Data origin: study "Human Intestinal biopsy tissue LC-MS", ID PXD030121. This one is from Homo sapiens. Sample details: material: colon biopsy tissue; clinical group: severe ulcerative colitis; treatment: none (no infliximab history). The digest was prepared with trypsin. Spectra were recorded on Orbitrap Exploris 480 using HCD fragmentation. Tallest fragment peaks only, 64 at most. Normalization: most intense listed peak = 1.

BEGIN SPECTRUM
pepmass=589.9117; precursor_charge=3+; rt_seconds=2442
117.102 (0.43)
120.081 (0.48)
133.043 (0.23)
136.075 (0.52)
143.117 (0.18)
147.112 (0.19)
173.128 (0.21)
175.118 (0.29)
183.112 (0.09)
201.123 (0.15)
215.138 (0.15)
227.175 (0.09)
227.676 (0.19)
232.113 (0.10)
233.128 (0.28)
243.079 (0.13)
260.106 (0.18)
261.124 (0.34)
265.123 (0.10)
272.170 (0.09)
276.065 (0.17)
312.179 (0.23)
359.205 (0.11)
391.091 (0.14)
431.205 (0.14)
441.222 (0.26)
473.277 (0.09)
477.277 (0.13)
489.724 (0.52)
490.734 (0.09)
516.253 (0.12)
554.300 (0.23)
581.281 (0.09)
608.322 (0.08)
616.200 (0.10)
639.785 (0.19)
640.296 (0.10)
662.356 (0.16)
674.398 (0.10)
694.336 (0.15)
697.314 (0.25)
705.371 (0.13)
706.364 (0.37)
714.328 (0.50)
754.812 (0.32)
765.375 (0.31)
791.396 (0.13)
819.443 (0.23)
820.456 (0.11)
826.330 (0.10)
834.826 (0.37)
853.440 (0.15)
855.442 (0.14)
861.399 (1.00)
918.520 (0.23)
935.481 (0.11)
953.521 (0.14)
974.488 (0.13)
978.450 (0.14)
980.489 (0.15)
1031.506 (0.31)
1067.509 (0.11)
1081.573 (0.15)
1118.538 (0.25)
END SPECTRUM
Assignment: VC[Carbamidomethyl]DDC[Carbamidomethyl]SGIFC[Carbamidomethyl]LEHR [high]
Formula: C71H110N22O25S3 | Theoretical neutral mass: 1766.7175 Da | Error: -2.4 ppm | Bonds covered: 13 of 13 | Protein: AN1-type zinc finger protein 1 (ZFAND1, Q8TCF1) | Protein's organism: Homo sapiens | Precursor neutral mass: 1766.713 Da
Identified fragments: 120.081 -> immonium F | 133.043 -> immonium C(cam) | 175.118 -> y1 | 232.113 -> a2 | 260.106 -> b2 | 276.065 -> C[Carbamidomethyl]D internal | 312.179 -> y2 | 391.091 -> C[Carbamidomethyl]DD internal | 431.205 -> y6 2+ | 441.222 -> y3 | 516.253 -> y8 2+ | 554.300 -> y4 | 639.785 -> y10 2+ | 697.314 -> y11 2+ | 714.328 -> y5 | 754.812 -> y12 2+ | 826.330 -> y13-NH3 2+ | 834.826 -> y13 2+ | 861.399 -> y6 | 974.488 -> y7 | 1031.506 -> y8 | 1118.538 -> y9